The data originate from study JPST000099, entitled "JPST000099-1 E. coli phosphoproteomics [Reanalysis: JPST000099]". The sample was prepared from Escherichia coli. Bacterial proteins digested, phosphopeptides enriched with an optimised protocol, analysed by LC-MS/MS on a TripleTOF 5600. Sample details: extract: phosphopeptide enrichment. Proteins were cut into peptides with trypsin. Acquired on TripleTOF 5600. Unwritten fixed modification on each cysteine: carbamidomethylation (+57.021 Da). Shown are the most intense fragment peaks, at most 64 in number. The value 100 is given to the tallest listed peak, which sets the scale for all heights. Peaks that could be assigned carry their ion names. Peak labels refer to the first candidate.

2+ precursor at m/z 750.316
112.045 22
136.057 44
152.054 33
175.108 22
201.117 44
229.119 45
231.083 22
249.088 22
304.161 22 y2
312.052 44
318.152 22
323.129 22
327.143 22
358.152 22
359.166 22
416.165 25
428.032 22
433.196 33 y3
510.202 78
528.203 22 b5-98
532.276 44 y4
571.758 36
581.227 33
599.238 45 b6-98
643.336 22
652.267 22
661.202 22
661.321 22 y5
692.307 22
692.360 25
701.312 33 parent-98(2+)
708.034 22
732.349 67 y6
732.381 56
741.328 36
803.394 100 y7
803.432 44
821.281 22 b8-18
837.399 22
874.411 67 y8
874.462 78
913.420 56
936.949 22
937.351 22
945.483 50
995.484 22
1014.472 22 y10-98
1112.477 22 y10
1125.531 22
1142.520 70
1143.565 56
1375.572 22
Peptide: EEES(ph)AAAAEVEER [very high, 99%]
PTMs: phosphorylation on S4
Elemental formula: C56H91N16O30P
Calculated mass: 1498.5825 Da
Backbone bonds with an ion: 8 of 12
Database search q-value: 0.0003
Protein: DNA-binding protein H-NS (hns, P0ACG0)
Neutral mass: 1498.617 Da
Stretches of unproven order: S4-A5, E12-R13